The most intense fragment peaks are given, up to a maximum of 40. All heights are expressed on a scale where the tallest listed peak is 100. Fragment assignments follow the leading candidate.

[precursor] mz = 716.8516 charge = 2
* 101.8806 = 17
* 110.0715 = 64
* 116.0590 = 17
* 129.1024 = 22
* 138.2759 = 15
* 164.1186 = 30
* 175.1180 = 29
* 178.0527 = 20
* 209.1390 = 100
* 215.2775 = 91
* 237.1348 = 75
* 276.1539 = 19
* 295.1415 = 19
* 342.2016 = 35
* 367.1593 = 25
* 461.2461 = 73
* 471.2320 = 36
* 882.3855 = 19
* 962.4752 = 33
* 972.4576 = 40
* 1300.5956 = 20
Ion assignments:
175.1180 y1+ +R
461.2461 y4+ +AQS
962.4752 y9+
471.2320 b4+
972.4576 b9+
Suggested sequence: QRADAMLADAQSR
Est. probability: 90%
Mods: none
Formula: C56H97N21O21S
Monoisotopic mass: 1431.6889 Da
Precursor mass error: -0.1 ppm
Explained intensity: 26%
Cleavages seen: 3 of 12
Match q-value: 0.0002
From protein: Cell wall synthesis protein Wag31 (wag31, P9WMU1)
Position in protein: 156-168
Species: Mycobacterium tuberculosis
Order not shown by the fragments: Q1-D4, A5-D9, A10-S12

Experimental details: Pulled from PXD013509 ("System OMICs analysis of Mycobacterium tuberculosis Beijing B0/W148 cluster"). The sample was sourced from Mycobacterium tuberculosis. Sample details: material: cells; medium: Middlebrook 7H9 with OADC; extract: whole-cell lysate, in-gel trypsin digest. Proteolysis: trypsin. Instrument | Q Exactive.